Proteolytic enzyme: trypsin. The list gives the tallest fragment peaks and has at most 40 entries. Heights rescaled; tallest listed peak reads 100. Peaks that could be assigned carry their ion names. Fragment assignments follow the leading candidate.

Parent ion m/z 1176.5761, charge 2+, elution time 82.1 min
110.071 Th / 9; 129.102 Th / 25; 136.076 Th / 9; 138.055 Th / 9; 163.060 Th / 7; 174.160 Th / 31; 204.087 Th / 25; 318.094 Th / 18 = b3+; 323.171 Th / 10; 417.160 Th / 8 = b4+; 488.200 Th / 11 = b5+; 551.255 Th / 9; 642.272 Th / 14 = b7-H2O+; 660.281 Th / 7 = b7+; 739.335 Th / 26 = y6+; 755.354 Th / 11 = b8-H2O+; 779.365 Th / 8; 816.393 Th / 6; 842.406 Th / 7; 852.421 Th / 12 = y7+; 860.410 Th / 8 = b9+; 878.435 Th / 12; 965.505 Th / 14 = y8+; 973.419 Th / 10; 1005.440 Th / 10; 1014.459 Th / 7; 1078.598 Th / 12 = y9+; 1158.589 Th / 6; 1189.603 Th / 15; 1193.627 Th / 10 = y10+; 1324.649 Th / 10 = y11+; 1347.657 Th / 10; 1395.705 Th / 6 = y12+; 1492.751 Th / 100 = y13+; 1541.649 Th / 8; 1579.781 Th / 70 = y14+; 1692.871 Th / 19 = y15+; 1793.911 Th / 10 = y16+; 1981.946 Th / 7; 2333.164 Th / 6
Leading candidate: SDDVAATLSPAMDILISSNFER (confident)
Mods: none | Elemental formula: C100H162N26O37S | Monoisotopic mass: 2351.1315 Da | Precursor error: +2.6 ppm | Bonds covered: 14 of 21 | Precursor neutral mass: 2351.138 Da | Residues whose order the peaks leave open: S1-D3, S17-R22